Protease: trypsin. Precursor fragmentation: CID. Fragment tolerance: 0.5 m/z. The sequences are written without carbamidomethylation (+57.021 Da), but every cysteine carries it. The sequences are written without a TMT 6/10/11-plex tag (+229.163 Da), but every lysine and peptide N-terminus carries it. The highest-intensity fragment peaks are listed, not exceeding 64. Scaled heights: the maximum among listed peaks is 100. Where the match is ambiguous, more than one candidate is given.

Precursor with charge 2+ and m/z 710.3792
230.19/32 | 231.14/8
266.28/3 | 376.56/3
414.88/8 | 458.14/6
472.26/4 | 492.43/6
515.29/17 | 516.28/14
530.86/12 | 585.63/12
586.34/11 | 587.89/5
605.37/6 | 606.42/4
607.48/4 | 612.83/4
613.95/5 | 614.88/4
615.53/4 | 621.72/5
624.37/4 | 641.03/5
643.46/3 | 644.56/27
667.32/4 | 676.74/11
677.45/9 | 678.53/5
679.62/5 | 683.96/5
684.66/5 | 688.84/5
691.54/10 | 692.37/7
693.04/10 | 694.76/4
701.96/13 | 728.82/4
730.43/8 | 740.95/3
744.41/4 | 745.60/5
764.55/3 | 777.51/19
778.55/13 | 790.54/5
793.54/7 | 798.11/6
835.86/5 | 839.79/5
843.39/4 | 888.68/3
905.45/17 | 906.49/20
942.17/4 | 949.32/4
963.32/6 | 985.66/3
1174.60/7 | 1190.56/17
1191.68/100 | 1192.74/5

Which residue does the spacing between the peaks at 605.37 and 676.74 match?
Observed difference: 71.37. Matching residue: alanine (A). Residue mass: 71.04.

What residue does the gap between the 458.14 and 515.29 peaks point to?
Gap 57.15: glycine (G), residue mass 57.02.

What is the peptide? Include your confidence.
VYIATQGPMPN
Probability correct: 99%

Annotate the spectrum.
230.19 [y2], 458.14 [y4], 515.29 [y5], 643.46 [y6], 744.41 [y7], 492.43 [b2], 605.37 [b3], 676.74 [b4], 777.51 [b5], 905.45 [b6], 1190.56 [b9], 888.68 [b6-NH3]

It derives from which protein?
Tyrosine-protein phosphatase non-receptor type 7 (PTPN7, P35236, Homo sapiens), residues 164 to 174 (other genes whose proteins hold it: 1).

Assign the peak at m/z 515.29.
m/z 515.29 is labelled y5, which refers to the last 5 residues (GPMPN), charge 1+.

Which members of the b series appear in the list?
b2, b3, b4, b5, b6 and b9.

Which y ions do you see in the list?
y2, y4, y5, y6 and y7.